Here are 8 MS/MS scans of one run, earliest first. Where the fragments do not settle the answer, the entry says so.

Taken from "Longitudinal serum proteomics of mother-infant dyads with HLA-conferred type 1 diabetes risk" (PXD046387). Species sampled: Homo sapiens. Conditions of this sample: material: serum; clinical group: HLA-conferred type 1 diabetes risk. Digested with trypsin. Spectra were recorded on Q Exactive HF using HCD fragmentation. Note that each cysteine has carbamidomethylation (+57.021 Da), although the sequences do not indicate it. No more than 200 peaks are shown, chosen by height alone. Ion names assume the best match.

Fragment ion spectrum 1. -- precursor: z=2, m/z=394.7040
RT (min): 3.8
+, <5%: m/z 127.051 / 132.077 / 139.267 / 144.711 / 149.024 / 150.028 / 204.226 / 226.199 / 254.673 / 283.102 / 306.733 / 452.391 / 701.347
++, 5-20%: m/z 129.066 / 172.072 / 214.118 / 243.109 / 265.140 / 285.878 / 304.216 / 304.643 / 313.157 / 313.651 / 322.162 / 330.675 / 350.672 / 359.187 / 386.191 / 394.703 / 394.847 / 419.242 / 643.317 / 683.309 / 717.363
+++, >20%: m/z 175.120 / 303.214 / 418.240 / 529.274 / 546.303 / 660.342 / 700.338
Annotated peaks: y1 = 175.120 | y2 = 303.214 | y3 = 418.240 | y4 = 546.303 | y5 = 660.342 | y5++ = 330.675 | y6 = 717.363 | y6++ = 359.187 | b2 = 129.066 | b3 = 243.109 | y4-NH3 = 529.274 | y4-NH3++ = 265.140 | y5-NH3 = 643.317 | y5-NH3++ = 322.162 | y6-NH3 = 700.338 | y6-NH3++ = 350.672 | precursor-NH3++ = 386.191 | precursor++ = 394.703 | GN internal = 172.072 | y2 iso1 = 304.216 | y3 iso1 = 419.242 | y6-NH3 iso1 = 701.347
Top hit: AGNQDKR, very high, 99%
Modifications: none
Mass error: -0.3 ppm
From protein: Alpha-2-macroglobulin (A2M, P01023)

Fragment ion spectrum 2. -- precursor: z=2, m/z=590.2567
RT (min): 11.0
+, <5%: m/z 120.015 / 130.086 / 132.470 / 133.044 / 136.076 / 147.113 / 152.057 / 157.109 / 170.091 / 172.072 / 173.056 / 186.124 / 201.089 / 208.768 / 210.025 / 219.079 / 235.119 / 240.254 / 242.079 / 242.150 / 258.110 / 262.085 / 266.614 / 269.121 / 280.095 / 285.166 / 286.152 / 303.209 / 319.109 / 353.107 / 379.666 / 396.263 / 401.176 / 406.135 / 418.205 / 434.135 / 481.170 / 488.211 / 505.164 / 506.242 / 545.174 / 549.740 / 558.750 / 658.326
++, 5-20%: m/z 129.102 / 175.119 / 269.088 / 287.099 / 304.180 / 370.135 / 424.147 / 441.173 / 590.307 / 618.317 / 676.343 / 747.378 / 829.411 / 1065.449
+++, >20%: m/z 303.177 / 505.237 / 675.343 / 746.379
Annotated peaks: y1 = 175.119 | y2 = 303.177 | y3 = 418.205 | y4 = 505.237 | y5 = 618.317 | y6 = 675.343 | y7 = 746.379 | b2 = 173.056 | b3 = 287.099 | b4 = 434.135 | y1-H2O = 157.109 | y2-H2O = 285.166 | y2-NH3 = 286.152 | y3-NH3 = 401.176 | y4-NH3 = 488.211 | b3-H2O = 269.088 | b4-CH4SO = 370.135 | b5-CH4SO = 441.173 | GN internal = 172.072 | M(ox)A internal = 219.079 | AGI internal = 242.150 | NM(ox) internal = 262.085 | GNM(ox) internal = 319.109 | y2 iso1 = 304.180 | y4 iso1 = 506.242 | y6 iso1 = 676.343 | y7 iso1 = 747.378
Top hit: N(deam)GNM(ox)AGISDQR, high, 85%; or NGN(deam)M(ox)AGISDQR, very low, 10%
Modifications: deamidation on N1 and oxidation on M4
Mass error: +0.2 ppm
From protein: Heparin cofactor 2 (SERPIND1, P05546)

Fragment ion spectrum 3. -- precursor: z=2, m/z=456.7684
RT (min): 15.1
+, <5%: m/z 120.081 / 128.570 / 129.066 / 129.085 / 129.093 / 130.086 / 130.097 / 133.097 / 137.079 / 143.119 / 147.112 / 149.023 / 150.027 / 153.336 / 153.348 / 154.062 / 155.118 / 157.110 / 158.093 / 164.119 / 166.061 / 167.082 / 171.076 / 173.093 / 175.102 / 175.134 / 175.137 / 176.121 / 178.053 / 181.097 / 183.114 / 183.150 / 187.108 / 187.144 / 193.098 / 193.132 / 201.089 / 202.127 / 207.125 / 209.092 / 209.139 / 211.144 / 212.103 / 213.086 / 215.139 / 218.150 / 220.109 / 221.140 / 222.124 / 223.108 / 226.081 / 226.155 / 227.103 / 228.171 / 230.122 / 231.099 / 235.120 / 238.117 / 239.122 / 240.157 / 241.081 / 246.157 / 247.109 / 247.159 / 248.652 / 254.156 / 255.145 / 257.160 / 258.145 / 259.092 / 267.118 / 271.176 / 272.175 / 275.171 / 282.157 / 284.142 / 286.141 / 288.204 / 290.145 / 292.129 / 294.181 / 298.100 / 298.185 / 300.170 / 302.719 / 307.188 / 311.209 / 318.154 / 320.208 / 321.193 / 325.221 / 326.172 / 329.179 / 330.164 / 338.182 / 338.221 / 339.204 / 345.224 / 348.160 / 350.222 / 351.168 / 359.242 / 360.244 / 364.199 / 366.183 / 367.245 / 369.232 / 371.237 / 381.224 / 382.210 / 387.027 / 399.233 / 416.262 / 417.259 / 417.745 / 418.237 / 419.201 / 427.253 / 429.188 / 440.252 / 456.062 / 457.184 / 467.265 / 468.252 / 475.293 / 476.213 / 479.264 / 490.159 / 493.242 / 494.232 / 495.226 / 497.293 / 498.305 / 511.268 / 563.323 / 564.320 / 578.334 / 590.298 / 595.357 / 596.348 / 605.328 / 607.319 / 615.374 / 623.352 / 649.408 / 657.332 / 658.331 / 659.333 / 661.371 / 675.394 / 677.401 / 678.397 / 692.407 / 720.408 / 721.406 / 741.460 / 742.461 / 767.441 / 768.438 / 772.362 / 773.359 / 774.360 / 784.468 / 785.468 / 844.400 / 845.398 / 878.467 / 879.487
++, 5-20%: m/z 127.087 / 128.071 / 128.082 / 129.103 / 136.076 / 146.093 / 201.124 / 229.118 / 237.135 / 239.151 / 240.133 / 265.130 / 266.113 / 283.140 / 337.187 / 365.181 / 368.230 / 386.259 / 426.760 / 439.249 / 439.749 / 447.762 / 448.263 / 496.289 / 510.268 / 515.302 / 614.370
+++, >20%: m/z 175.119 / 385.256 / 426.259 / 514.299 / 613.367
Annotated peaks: y1 = 175.119 | y2 = 288.204 | y3 = 385.256 | y4 = 514.299 | y5 = 613.367 | y5++ = 307.188 | y6 = 784.468 | b2 = 300.170 | b3 = 399.233 | y1-H2O = 157.110 | y1-NH3 = 158.093 | y2-NH3 = 271.176 | y3-H2O = 367.245 | y3-NH3 = 368.230 | y4-H2O = 496.289 | y5-H2O = 595.357 | y5-H2O++ = 298.185 | y6-NH3 = 767.441 | b2-H2O = 282.157 | b2-NH3 = 283.140 | b3-H2O = 381.224 | b3-NH3 = 382.210 | b4-H2O = 510.268 | b5-H2O = 607.319 | b6-H2O = 720.408 | a2 = 272.175 | a3 = 371.237 | precursor-H2O++ = 447.762 | PL-CO internal = 183.150 | VE-CO internal = 201.124 | EP-H2O internal = 209.092 | PL internal = 211.144 | EP internal = 227.103 | VE internal = 229.118 | VEP internal = 326.172 | y1 iso1 = 176.121 | VE-CO internal iso1 = 202.127 | VE internal iso1 = 230.122 | b2-NH3 iso1 = 284.142 | y3-NH3 iso1 = 369.232 | y3 iso1 = 386.259 | precursor-H2O++ iso1 = 448.263 | y4-H2O iso1 = 497.293 | b4-H2O iso1 = 511.268 | y4 iso1 = 515.302 | y5 iso1 = 614.370 | y5 iso2 = 615.374 | b6-H2O iso1 = 721.406 | y6-NH3 iso1 = 768.438 | y6 iso1 = 785.468
Top hit: QK(carb)VEPLR, moderate, 80%; or (carb)-QKVEPLR, very low, 5%
From protein: Apolipoprotein A-I (APOA1, P02647)

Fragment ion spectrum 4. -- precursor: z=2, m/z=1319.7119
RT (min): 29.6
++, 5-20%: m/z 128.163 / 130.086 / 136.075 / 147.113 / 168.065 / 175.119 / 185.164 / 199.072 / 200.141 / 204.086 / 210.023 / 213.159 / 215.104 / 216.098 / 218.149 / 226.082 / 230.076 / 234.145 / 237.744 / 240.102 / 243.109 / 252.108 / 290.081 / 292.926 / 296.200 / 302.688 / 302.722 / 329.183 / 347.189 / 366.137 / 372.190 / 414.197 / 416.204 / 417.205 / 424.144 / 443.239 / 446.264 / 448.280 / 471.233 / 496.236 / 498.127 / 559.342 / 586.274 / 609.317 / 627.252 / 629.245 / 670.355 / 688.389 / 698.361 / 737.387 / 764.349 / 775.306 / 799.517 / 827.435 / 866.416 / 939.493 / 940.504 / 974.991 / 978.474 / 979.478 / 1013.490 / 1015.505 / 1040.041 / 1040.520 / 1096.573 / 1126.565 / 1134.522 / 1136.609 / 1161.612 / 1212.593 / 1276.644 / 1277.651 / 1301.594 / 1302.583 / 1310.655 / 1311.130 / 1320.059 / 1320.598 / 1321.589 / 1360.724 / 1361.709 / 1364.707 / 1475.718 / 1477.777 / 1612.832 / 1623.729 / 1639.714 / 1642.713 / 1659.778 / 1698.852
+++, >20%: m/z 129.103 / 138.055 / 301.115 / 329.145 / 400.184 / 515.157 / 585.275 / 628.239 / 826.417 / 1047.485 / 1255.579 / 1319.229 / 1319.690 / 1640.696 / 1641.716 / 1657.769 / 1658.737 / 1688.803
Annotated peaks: y1 = 147.113 | y2 = 218.149 | y3 = 347.189 | y4 = 446.264 | y5 = 559.342 | y6 = 688.389 | y13 = 1360.724 | b4 = 471.233 | b5 = 585.275 | b6 = 698.361 | b7 = 826.417 | b8 = 939.493 | y1-H2O = 129.103 | y1-NH3 = 130.086 | y2-H2O = 200.141 | y3-H2O = 329.183 | b21-H2O++ = 1136.609 | a4 = 443.239 | imm Y = 136.075 | b5 iso1 = 586.274 | b8 iso1 = 940.504
Top hit: YGLHNIQISHLSIASSQVELVEAK via the M+2 peak, high, 85%; or YGLHNIQISHLSIASSQ(deam)VELVEAK via the M+1 peak, very low, 5%
Modifications: none
From protein: Cholesteryl ester transfer protein (CETP, P11597)

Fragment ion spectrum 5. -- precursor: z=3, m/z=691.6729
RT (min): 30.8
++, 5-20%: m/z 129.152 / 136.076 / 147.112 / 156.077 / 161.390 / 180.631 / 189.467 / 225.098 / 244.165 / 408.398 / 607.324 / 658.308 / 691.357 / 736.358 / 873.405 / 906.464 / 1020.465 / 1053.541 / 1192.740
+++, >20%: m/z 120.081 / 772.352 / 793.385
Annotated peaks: y1 = 147.112 | y6 = 658.308 | y7 = 772.352 | y8 = 873.405 | y9 = 1020.465 | b5 = 607.324 | b6 = 736.358 | b7 = 793.385 | b8 = 906.464 | b9 = 1053.541 | a2 = 225.098 | imm F = 120.081
Top hit: N(deam)HLQLEGLFFTNGEHTSK, high, 90%; or NHLQ(deam)LEGLFFTNGEHTSK, very low, 5%
Modifications: deamidation on N1
Mass error: +0.3 ppm
From protein: Apolipoprotein B-100 (APOB, P04114)

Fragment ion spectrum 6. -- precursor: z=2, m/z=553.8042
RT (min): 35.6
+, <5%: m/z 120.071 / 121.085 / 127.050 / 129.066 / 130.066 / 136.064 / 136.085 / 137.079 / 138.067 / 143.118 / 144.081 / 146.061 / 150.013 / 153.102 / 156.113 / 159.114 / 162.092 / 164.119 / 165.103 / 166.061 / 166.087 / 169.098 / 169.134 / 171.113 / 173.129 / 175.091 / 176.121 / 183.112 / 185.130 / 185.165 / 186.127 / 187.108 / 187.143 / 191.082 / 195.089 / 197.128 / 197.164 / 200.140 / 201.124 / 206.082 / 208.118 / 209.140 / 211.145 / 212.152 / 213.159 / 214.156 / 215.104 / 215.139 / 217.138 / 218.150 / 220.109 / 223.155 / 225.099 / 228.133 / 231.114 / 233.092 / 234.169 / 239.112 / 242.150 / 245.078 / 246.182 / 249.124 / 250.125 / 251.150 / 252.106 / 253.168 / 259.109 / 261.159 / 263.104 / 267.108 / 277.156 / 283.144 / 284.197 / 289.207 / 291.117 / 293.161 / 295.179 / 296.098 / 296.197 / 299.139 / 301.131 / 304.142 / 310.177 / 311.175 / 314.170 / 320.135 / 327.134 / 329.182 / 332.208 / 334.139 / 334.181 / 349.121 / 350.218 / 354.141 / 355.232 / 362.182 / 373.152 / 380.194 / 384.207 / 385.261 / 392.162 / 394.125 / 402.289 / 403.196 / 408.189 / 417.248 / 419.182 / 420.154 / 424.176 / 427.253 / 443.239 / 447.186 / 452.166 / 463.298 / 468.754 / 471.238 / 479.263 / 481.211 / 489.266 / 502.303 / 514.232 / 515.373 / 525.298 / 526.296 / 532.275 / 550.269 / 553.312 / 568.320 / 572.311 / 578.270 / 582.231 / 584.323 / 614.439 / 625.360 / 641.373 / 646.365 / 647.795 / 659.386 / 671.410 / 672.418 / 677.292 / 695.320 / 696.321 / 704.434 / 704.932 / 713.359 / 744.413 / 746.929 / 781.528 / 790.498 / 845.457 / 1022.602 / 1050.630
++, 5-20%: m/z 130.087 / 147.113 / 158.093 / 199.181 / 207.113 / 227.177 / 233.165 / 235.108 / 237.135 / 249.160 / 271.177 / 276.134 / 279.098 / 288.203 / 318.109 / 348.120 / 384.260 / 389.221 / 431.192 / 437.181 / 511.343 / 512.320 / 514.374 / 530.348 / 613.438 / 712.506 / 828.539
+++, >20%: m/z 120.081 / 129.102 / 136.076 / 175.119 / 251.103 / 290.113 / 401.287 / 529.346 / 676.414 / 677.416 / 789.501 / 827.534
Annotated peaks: y1 = 175.119 | y2 = 288.203 | y3 = 401.287 | y4 = 529.346 | y5 = 676.414 | y6 = 789.501 | b3 = 318.109 | b4 = 431.192 | y1-NH3 = 158.093 | y2-NH3 = 271.177 | y3-NH3 = 384.260 | y4-NH3 = 512.320 | y5-NH3 = 659.386 | a2 = 127.050 | a3 = 290.113 | a4 = 403.196 | LL-CO internal = 199.181 | QL-CO internal = 214.156 | LL internal = 227.177 | LF-CO internal = 233.165 | QL internal = 242.150 | YL-CO internal = 249.160 | LF internal = 261.159 | FQ internal = 276.134 | YL internal = 277.156 | QLL internal = 355.232 | LFQ internal = 389.221 | LFQL internal = 502.303 | imm F = 120.081 | imm Y = 136.076 | imm F iso1 = 121.085 | imm Y iso1 = 137.079 | y1 iso1 = 176.121 | LF-CO internal iso1 = 234.169 | y2 iso1 = 289.207 | a3 iso1 = 291.117 | y3-NH3 iso1 = 385.261 | y3 iso1 = 402.289 | y4 iso1 = 530.348 | y5 iso1 = 677.416 | y6 iso1 = 790.498
Top hit: D(-h2o)GYLFQLLR, high, 85%; or none of these, very low, 15%
Modifications: dehydration on D1
Mass error: +1.6 ppm
From protein: Histidine-rich glycoprotein (HRG, P04196)

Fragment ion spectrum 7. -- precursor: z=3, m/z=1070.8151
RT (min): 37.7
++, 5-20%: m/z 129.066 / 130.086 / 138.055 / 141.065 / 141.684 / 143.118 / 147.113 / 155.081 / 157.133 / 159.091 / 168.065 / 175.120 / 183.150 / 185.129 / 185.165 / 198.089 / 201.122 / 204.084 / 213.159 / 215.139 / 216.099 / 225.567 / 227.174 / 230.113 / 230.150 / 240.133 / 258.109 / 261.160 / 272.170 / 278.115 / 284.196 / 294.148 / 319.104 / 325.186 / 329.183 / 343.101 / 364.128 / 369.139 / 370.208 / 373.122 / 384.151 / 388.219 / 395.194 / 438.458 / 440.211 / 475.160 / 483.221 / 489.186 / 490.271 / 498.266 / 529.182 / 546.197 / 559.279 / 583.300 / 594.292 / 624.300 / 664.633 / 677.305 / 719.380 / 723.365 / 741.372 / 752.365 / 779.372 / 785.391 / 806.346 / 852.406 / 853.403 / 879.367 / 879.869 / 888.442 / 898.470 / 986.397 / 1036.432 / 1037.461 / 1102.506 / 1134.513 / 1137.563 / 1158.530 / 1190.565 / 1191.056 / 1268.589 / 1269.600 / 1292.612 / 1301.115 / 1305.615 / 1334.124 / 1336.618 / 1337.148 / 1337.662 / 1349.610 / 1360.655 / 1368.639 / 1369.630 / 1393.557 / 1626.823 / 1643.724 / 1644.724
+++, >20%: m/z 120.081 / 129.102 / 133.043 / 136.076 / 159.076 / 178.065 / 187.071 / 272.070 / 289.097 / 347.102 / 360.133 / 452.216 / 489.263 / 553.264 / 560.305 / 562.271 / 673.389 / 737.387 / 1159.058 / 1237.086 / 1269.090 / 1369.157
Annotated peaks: y1 = 147.113 | y2 = 294.148 | y3 = 395.194 | y4 = 452.216 | y5 = 553.264 | y6 = 624.300 | y7 = 737.387 | y8 = 852.406 | y19++ = 1190.565 | y21++ = 1268.589 | y23++ = 1368.639 | b2 = 187.071 | b3 = 347.102 | b4 = 475.160 | b5 = 546.197 | y1-H2O = 129.102 | y1-NH3 = 130.086 | y2-CH4SO = 230.150 | y4-CH4SO = 388.219 | y5-CH4SO = 489.263 | y6-CH4SO = 560.305 | y7-CH4SO = 673.389 | y7-H2O = 719.380 | y9-NH3 = 1037.461 | y11-H2O = 1369.630 | a2 = 159.076 | a3 = 319.104 | ATG internal = 230.113 | AEG internal = 258.109 | CQA internal = 360.133 | imm F = 120.081 | imm C(cam) = 133.043 | imm W = 159.091 | y5-CH4SO iso1 = 490.271 | y8 iso1 = 853.403 | y21++ iso1 = 1269.090 | y21++ iso2 = 1269.600
Top hit: GECQAEGVLFFQGDREWFW(ox)DLATGTM(ox)K, low, 60%; or GECQAEGVLFFQGDREW(ox)FWDLATGTM(ox)K, very low, 10%; or none of these, very low, 30%

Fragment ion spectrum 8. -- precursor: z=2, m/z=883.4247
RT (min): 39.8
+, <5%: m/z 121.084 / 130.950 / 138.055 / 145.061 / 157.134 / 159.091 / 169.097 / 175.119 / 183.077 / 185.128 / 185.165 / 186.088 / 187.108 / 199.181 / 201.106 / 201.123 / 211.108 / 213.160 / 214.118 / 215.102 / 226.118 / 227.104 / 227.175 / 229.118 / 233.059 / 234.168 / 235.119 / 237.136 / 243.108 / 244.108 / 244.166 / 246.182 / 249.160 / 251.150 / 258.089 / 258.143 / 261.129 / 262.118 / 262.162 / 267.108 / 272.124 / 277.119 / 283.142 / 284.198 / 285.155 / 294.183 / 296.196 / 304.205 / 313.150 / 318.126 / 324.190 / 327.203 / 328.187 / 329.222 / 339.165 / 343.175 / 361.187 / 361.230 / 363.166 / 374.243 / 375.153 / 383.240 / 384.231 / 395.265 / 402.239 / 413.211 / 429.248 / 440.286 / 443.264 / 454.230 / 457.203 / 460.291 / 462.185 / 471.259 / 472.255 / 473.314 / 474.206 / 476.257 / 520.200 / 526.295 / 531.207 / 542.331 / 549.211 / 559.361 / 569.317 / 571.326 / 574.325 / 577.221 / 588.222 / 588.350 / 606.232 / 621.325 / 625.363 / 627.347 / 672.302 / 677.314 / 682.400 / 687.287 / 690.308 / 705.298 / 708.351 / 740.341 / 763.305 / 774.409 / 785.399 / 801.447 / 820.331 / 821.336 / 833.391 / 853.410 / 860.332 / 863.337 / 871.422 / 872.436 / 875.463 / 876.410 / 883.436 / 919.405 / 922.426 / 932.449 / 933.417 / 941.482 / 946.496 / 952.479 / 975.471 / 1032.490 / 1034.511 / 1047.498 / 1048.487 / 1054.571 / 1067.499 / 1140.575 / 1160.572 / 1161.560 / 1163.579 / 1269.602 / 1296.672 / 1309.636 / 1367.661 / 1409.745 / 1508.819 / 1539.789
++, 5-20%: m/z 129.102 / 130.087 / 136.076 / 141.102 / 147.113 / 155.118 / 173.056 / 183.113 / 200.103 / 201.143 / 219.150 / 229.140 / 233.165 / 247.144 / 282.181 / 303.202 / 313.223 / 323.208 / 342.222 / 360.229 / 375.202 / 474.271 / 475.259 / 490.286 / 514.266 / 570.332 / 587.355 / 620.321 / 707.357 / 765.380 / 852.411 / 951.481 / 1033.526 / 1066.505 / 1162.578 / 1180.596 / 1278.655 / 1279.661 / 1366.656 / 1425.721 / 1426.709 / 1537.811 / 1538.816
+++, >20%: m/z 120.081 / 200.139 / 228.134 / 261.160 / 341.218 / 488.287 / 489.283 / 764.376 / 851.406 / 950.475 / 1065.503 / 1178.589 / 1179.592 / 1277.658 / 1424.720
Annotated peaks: y1 = 147.113 | y2 = 294.183 | y4 = 514.266 | y5 = 627.347 | y6 = 774.409 | y7 = 875.463 | y8 = 946.496 | y9 = 1033.526 | y10 = 1162.578 | y11 = 1309.636 | y12 = 1366.656 | b1 = 173.056 | b2 = 272.124 | b4 = 457.203 | b7 = 820.331 | y1-H2O = 129.102 | y1-NH3 = 130.087 | a1 = 145.061 | imm F = 120.081 | imm Y = 136.076 | imm F iso1 = 121.084 | b7 iso1 = 821.336 | y10 iso1 = 1163.579 | y12 iso1 = 1367.661
Top hit: (carb)-EVQGFESATFLGYFK, low, 40%; or none of these, low, 60%